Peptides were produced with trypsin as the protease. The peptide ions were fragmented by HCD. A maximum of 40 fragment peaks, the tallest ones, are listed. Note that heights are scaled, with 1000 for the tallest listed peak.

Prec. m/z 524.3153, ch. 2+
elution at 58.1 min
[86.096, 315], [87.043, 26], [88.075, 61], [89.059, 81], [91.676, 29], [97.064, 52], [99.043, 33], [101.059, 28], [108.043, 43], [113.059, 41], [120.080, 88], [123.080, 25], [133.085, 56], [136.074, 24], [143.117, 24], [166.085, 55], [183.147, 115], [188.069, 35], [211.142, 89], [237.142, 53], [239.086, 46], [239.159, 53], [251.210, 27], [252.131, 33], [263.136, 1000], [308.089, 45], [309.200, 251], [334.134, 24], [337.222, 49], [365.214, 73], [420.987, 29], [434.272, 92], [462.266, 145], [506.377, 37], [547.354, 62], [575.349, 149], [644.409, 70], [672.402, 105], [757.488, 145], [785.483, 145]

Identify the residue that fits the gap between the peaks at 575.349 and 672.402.
Subtraction gives 97.053, which matches the residue mass of proline (P) (97.053).

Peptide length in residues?
Residues: 10.

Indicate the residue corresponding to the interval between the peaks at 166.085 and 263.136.
The observed gap, 97.051, agrees with the residue mass of proline (P), 97.053.

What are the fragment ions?
86.096 = imm. L/I | 120.080 = imm. F | 166.085 = y1 | 183.147 = a2 | 211.142 = b2 | 252.131 = PPG internal | 263.136 = y2 | 337.222 = a4 | 365.214 = b4 | 434.272 = a5 | 462.266 = b5 | 547.354 = a6 | 575.349 = b6 | 644.409 = a7 | 672.402 = b7 | 757.488 = a8 | 785.483 = b8

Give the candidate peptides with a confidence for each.
LPPGPIPLPF - 0.99

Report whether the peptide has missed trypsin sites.
None.

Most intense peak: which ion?
Ion y2 is the peak at m/z 263.136: the last 2 residues (PF), charge 1+.

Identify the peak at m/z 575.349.
m/z 575.349 is b6: the first 6 residues (LPPGPI), charge 1+.

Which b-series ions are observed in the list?
b2, b4, b5, b6, b7 and b8.